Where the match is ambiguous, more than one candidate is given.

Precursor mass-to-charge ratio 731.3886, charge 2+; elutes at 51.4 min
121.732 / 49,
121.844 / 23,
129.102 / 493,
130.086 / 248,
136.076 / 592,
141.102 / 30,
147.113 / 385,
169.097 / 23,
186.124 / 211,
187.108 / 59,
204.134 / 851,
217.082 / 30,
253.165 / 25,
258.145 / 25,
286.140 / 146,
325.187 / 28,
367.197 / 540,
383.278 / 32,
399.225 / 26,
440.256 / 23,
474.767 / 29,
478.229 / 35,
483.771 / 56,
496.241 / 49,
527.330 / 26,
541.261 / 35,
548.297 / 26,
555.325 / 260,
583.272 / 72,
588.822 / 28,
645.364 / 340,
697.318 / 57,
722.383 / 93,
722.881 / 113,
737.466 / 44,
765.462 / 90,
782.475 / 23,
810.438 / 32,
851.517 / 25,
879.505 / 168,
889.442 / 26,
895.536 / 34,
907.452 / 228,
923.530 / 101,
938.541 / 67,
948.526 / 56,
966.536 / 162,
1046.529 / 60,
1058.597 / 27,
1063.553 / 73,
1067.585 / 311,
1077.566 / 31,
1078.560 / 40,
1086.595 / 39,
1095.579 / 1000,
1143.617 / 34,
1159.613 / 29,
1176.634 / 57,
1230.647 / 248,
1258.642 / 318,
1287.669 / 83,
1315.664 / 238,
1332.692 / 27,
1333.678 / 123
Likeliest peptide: GDILRPLNSEYGK (almost certain, 99%)
PTMs: none
Chemical formula: C64H104N18O21
Calculated mass: 1460.7623 Da
Mass error: +0.2 ppm
Bond coverage: 10 of 12
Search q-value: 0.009
Stretches of unproven order: G1-D2, P6-L7
Ions assigned: 147.113 = y1 +K | 204.134 = y2 +G | 367.197 = y3 +Y | 496.241 = y4 +E | 583.272 = y5 +S | 697.318 = y6 +N | 907.452 = y8 +PL | 1063.553 = y9 +R | 1176.634 = y10 +L | 588.822 = y10 2+ | 645.364 = y11 2+ +I | 286.140 = b3 +GDI | 399.225 = b4 +L | 555.325 = b5 +R | 765.462 = b7 +PL | 879.505 = b8 +N | 440.256 = b8 2+ | 966.536 = b9 +S | 483.771 = b9 2+ | 1095.579 = b10 +E | 548.297 = b10 2+ | 1258.642 = b11 +Y | 1315.664 = b12 +G | 129.102 = y1-H2O | 130.086 = y1-NH3 | 186.124 = y2-H2O | 187.108 = y2-NH3 | 478.229 = y4-H2O | 889.442 = y8-H2O | 1046.529 = y9-NH3 | 1159.613 = y10-NH3 | 948.526 = b9-H2O | 474.767 = b9-H2O 2+ | 1077.566 = b10-H2O | 1078.560 = b10-NH3 | 258.145 = a3 | 527.330 = a5 | 737.466 = a7 | 938.541 = a9 | 1067.585 = a10 | 1230.647 = a11 | 1287.669 = a12 | 722.383 = parent-H2O 2+ | 722.881 = parent-NH3 2+ | 217.082 = internal SE | 325.187 = internal PLN | 383.278 = internal ILR | 541.261 = internal PLNSE | 136.076 = Imm-Y

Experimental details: Recorded for this sample: organism: Undaria pinnatifida; medium: Provasoli enriched seawater; extract: acid-extracted histones, in-gel trypsin digest; method: Orbitrap Astral, data-dependent acquisition. Digestion: trypsin. Spectra were acquired by HCD fragmentation.